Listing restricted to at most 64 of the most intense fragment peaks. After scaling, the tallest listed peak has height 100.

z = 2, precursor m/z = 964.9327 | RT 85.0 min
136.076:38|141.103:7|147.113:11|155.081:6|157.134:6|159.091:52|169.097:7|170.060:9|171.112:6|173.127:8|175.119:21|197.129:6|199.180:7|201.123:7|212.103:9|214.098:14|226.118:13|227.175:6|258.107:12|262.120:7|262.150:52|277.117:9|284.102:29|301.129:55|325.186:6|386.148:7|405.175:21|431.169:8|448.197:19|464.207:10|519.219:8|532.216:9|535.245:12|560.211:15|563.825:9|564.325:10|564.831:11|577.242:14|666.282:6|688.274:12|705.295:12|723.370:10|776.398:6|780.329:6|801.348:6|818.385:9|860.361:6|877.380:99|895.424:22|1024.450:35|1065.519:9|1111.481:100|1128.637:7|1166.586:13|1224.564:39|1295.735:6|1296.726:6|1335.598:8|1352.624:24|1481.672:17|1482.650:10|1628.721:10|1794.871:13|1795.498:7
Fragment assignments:
175.119  y_1 +R
262.150  y_2 +S
464.207  y_4 +SD
535.245  y_5 +A
666.282  y_6 +M
780.329  y_7 +N
877.380  y_8 +P
1024.450  y_9 +F
1111.481  y_10 +S
1224.564  y_11 +I
1352.624  y_12 +Q
1481.672  y_13 +E
1628.721  y_14 +F
301.129  b_2 +WN
448.197  b_3 +F
577.242  b_4 +E
705.295  b_5 +Q
818.385  b_6 +I
860.361  y_8-NH3
1335.598  y_12-NH3
284.102  b_2-NH3
431.169  b_3-NH3
560.211  b_4-NH3
688.274  b_5-NH3
801.348  b_6-NH3
173.127  IS-CO internal
201.123  IS internal
212.103  PN internal
258.107  EQ internal
262.120  NF internal
277.117  FE internal
405.175  FEQ internal
519.219  NFEQ internal
159.091  imm(W)
What it could be:
1. WNFEQISFPNMASDSR [very strong, 99%]
PTMs: none
Elemental formula: C85H121N23O27S
Calculated mass: 1927.8523 Da
Bonds covered: 13 of 15
From protein: tRNA-splicing endonuclease subunit Sen54 (TSEN54, Q7Z6J9)
Organism: Homo sapiens
Neutral mass: 1927.851 Da
Order taken from the database: W1-N2, S13-D14

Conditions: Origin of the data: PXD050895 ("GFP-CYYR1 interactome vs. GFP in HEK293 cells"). Source organism: Homo sapiens. The sample: strain: HEK293; material: cell lysate; extract: GFP-Trap affinity pull-down. Enzyme: trypsin. Instrument: Q Exactive HF-X (fragmentation by HCD).